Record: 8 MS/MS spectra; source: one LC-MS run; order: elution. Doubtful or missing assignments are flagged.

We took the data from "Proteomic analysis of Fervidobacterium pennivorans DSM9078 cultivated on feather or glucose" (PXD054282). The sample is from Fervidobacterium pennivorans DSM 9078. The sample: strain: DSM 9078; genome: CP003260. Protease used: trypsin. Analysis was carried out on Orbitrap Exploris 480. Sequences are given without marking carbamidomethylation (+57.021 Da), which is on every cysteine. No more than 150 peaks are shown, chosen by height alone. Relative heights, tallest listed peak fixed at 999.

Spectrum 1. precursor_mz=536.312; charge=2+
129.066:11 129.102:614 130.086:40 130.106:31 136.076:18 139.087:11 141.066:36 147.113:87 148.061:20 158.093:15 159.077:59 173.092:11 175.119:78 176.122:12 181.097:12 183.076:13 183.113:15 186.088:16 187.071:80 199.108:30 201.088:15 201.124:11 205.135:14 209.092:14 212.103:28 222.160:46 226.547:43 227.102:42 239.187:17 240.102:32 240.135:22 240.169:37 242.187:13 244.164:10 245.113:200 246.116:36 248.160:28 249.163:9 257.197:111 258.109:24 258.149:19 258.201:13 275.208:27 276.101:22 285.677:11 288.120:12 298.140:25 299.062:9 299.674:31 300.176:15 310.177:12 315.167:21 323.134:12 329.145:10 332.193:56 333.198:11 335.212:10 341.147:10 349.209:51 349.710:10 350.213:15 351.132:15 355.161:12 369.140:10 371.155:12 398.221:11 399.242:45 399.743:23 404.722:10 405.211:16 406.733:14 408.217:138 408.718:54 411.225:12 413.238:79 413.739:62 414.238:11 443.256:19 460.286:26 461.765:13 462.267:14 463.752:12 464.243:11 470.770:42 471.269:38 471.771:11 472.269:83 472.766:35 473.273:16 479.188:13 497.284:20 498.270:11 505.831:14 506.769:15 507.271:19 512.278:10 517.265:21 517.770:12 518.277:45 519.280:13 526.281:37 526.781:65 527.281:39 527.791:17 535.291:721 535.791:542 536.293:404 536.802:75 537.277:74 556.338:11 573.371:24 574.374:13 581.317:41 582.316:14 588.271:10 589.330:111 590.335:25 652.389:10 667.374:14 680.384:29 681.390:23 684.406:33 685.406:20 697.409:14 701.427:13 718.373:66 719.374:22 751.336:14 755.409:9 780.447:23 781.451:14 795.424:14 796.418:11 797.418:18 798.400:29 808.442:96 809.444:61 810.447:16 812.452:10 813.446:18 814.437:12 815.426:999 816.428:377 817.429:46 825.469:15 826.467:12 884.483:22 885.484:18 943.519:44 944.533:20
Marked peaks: 129.102 is y1-H2O+; 130.086 is y1-NH3+; 130.106 is y1-H2O+ isotope; 147.113 is y1+; 242.187 is b2+; 248.160 is y2+; 249.163 is y2+ isotope; 349.209 is y3+; 350.213 is y3+ isotope; 463.752 is y8-NH3++; 472.269 is y8++; 472.766 is y8++ isotope; 943.519 is y8+
Potential peptides:
* KISKEHTTK, probability 0.50

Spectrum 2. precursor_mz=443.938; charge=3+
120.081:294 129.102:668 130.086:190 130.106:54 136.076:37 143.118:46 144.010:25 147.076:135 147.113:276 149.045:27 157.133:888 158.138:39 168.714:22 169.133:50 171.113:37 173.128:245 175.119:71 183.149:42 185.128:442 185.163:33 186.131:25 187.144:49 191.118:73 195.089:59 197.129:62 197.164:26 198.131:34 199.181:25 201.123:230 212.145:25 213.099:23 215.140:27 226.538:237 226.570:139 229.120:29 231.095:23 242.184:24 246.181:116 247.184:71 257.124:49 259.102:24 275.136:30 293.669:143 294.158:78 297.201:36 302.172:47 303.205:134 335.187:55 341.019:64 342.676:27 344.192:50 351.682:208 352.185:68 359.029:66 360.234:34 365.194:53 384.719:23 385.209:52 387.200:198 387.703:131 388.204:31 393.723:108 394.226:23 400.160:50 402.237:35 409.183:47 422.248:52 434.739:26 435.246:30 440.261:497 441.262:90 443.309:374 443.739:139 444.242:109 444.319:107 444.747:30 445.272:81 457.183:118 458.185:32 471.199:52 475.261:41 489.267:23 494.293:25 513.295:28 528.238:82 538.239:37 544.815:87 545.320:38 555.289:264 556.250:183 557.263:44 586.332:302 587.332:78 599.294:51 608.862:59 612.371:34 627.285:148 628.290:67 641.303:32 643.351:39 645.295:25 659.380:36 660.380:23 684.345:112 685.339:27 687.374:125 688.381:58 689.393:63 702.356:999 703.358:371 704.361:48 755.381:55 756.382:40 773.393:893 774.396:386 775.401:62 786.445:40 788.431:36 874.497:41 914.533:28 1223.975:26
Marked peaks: 120.081 is imm(F); 129.102 is y1-H2O+; 130.086 is y1-NH3+; 130.106 is y1-H2O+ isotope; 147.113 is y1+; 242.184 is b2+; 246.181 is y2+; 494.293 is b8++; 544.815 is y9++; 545.320 is y9++ isotope; 608.862 is y10++; 874.497 is y7+
Potential peptides:
* IKTLNNRFPVK, probability 0.80
Looks chimeric with: LAFDHGVK, charge 2, m/z 443.74; its peaks: 185.128 is b2+; 303.205 is y3+; 440.261 is y4+; 555.289 is y5+; 641.303 is b6+; 702.356 is y6+; 773.393 is y7+

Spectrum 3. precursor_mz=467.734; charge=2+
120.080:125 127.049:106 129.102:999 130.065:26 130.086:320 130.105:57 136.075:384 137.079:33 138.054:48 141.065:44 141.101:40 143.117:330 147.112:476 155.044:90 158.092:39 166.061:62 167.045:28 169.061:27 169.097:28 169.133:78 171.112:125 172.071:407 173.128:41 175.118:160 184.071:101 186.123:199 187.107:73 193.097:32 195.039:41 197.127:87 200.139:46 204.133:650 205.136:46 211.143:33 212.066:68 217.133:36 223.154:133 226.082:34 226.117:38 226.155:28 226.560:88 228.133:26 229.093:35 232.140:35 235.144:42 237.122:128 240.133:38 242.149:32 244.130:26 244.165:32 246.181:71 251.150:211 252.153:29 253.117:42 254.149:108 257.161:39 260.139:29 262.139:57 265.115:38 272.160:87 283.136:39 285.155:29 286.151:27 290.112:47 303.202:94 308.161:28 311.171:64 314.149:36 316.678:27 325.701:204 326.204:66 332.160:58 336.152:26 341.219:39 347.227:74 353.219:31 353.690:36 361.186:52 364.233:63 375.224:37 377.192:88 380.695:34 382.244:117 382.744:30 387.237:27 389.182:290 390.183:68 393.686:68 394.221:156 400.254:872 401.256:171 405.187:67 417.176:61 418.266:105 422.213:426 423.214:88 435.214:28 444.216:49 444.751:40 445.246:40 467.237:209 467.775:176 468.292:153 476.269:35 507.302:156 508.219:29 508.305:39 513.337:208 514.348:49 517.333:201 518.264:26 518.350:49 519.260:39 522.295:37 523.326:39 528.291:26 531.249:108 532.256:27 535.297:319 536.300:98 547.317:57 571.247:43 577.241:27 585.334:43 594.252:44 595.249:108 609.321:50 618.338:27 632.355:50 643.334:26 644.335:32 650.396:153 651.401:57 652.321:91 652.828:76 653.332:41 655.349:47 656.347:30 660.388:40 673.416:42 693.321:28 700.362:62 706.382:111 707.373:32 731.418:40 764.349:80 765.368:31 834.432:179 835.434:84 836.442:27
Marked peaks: 120.080 is imm(F); 129.102 is y1-H2O+; 130.086 is y1-NH3+; 130.105 is y1-H2O+ isotope; 147.112 is y1+; 212.066 is b2-NH3+; 229.093 is b2+; 244.130 is y2-H2O+; 262.139 is y2+; 353.690 is y6++; 375.224 is y3+; 522.295 is y4+; 609.321 is y5+; 706.382 is y6+
Potential peptides:
* NNPSFIDK, probability 0.90

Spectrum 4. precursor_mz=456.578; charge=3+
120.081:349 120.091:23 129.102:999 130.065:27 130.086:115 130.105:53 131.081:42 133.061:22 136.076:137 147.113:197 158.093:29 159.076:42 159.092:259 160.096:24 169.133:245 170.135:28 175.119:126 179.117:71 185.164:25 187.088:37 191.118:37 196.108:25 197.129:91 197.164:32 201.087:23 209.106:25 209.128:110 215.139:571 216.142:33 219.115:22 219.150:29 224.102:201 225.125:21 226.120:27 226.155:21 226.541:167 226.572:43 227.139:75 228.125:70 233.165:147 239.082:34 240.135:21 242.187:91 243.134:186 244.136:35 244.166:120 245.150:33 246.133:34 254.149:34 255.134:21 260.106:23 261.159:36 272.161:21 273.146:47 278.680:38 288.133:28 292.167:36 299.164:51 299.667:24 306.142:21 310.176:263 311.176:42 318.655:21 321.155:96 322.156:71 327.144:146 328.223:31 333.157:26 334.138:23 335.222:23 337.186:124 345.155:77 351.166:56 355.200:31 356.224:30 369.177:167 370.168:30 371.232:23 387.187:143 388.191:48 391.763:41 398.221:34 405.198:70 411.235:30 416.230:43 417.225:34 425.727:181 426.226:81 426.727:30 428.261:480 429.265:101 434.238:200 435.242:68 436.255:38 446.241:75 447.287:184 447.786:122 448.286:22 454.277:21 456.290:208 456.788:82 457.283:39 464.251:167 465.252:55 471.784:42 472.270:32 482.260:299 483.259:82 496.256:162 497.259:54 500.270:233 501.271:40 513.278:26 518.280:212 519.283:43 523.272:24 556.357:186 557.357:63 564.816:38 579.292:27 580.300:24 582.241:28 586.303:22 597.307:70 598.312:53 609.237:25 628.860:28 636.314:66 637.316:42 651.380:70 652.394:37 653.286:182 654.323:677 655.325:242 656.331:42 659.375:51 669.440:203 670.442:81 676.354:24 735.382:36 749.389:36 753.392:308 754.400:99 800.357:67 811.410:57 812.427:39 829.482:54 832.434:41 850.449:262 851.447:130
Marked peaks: no ion series assigned
Potential peptides: unassigned

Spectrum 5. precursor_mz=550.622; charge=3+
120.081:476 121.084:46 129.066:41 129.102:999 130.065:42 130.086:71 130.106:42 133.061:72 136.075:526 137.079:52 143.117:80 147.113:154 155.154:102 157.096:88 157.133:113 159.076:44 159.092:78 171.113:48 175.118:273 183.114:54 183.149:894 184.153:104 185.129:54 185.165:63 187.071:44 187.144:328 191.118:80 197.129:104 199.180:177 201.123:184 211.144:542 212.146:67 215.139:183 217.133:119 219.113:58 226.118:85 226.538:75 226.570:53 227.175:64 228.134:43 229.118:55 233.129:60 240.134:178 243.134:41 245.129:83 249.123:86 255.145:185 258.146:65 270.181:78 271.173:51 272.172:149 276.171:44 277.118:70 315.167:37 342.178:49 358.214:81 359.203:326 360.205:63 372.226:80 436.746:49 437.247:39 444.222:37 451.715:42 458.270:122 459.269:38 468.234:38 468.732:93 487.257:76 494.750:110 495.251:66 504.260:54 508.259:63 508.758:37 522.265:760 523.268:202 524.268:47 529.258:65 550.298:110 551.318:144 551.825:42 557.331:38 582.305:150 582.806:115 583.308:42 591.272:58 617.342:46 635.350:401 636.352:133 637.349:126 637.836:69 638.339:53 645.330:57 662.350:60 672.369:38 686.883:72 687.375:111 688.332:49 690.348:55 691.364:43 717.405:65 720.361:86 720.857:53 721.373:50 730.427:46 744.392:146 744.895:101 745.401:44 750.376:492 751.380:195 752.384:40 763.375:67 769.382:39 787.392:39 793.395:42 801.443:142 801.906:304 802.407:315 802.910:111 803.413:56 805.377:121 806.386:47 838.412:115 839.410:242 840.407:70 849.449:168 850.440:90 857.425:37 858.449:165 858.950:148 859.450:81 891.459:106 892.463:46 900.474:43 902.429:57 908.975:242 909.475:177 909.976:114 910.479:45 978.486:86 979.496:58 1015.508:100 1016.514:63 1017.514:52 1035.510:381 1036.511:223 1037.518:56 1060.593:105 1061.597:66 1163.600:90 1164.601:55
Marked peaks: no ion series assigned
Potential peptides: no peptide assigned

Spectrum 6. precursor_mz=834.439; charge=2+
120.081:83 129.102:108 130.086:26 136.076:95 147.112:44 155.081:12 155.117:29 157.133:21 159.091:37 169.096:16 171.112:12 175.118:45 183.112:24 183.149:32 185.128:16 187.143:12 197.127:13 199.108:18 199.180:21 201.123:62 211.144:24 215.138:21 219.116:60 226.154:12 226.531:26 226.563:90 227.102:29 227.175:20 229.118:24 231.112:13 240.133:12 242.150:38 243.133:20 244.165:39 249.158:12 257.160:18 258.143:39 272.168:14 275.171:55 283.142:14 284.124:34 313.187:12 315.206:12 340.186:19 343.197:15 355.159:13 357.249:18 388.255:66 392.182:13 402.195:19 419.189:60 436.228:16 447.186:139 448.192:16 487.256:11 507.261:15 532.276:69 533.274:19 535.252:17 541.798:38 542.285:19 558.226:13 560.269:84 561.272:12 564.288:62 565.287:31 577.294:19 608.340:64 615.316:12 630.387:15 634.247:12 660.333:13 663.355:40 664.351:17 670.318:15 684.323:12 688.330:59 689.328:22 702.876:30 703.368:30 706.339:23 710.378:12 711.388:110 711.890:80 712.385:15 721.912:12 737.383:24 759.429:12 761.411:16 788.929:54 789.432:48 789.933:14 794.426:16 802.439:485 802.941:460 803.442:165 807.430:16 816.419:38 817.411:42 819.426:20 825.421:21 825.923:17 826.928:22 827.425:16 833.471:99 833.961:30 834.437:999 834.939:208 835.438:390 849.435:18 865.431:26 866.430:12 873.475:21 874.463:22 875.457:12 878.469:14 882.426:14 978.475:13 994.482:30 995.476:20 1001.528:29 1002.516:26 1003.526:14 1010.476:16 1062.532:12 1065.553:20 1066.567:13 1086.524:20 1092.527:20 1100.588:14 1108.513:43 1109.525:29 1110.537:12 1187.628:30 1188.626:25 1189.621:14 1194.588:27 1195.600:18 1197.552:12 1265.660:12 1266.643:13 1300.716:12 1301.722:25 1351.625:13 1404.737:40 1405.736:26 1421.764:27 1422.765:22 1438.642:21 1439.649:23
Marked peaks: no ion series assigned
Potential peptides: not identified

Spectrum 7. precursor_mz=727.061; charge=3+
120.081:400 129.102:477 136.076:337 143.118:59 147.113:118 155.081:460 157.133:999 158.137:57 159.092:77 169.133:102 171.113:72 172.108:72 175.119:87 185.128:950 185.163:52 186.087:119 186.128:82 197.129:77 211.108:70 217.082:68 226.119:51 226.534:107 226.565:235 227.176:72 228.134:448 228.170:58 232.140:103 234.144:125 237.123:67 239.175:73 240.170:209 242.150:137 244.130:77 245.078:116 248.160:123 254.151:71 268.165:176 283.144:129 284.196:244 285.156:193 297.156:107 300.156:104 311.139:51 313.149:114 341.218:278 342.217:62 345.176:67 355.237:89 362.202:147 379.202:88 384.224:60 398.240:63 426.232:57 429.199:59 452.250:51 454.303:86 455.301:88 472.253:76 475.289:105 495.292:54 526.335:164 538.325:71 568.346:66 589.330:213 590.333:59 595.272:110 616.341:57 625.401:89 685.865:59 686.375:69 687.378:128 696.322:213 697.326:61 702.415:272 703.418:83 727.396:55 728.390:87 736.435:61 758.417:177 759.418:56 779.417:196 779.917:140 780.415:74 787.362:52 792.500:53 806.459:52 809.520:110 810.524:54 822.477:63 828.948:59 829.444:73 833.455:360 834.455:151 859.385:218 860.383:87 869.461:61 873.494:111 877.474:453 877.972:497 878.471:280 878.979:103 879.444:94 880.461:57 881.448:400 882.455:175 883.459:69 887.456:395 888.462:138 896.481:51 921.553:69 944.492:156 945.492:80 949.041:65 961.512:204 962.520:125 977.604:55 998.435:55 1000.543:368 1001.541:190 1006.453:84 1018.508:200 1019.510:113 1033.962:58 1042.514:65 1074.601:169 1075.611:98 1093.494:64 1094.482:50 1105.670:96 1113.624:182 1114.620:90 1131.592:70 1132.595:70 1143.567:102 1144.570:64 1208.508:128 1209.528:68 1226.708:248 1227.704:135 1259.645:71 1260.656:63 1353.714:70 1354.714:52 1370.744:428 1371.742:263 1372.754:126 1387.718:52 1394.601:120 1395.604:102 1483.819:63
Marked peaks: 120.081 is imm(F); 136.076 is imm(Y); 175.119 is y1+; 228.134 is a3+; 232.140 is y2+; 285.156 is a4+; 313.149 is b4+; 398.240 is a5+; 426.232 is b5+; 779.417 is y13++; 779.917 is y13++ isotope; 780.415 is y13++ 2nd isotope; 828.948 is y14++; 829.444 is y14++ isotope; 877.474 is y15++; 877.972 is y15++ isotope; 878.471 is y15++ 2nd isotope; 878.979 is y15++ 3rd isotope; 881.448 is y7+; 882.455 is y7+ isotope; 883.459 is y7+ 2nd isotope; 1018.508 is y8+; 1019.510 is y8+ isotope; 1131.592 is y9+; 1132.595 is y9+ isotope; 1259.645 is y10+; 1260.656 is y10+ isotope; 1387.718 is y11+
Potential peptides:
* ASPGIPVGLQQLHPFYIEGR, probability 0.95
Looks chimeric with: ALVANVKLPAQLQMLNIQSK, charge 3, m/z 727.09; its peaks: 147.113 is y1+; 185.128 is b2+; 234.144 is y2+; 284.196 is b3+; 362.202 is y3+; 475.289 is y4+; 568.346 is b6+; 589.330 is y5+; 702.415 is y6+; 809.520 is b8+; 833.455 is y7+; 961.512 is y8+; 1074.601 is y9+; 1105.670 is b11+; 1370.744 is y12+; 1483.819 is y13+

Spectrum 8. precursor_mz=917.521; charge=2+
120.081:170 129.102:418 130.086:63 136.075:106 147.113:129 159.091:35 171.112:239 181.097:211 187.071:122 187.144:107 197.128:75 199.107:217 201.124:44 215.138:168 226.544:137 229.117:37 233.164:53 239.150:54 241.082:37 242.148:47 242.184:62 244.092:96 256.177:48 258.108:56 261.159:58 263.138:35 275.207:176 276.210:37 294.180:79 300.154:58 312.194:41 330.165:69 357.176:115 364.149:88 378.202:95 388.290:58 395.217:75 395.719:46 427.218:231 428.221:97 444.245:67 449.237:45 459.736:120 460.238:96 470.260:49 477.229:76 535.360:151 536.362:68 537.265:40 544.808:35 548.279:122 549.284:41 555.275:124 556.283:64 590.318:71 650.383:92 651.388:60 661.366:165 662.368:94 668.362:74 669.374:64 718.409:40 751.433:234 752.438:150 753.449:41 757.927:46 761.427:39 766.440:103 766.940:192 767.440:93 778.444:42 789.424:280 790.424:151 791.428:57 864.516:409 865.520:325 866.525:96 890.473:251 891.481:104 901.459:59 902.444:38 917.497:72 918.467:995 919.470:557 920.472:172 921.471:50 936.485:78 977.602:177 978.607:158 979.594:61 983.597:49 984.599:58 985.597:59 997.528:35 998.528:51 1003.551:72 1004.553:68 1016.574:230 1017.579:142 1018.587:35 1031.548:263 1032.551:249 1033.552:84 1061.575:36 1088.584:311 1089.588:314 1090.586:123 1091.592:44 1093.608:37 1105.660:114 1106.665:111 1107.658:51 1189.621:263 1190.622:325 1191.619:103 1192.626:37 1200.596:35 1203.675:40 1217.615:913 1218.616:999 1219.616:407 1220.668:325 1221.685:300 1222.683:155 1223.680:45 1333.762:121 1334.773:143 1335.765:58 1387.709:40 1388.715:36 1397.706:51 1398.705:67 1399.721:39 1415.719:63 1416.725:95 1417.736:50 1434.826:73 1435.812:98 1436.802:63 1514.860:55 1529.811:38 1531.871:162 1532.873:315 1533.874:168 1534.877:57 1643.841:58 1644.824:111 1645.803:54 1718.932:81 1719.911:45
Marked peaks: no ion series assigned
Potential peptides: no peptide assigned
A peptide near this m/z would explain some peaks: VRYELQEIGEPTLDQILTDFLKK, charge 3, m/z 916.83; its peaks: 147.113 is y1+; 256.177 is b2+; 275.207 is y2+; 388.290 is y3+; 535.360 is y4+; 548.279 is b4+; 650.383 is y5+; 661.366 is b5+; 751.433 is y6+; 789.424 is b6+; 864.516 is y7+; 918.467 is b7+; 977.602 is y8+; 1031.548 is b8+; 1105.660 is y9+; 1217.615 is b10+; 1415.719 is b12+; 1434.826 is y12+; 1531.871 is y13+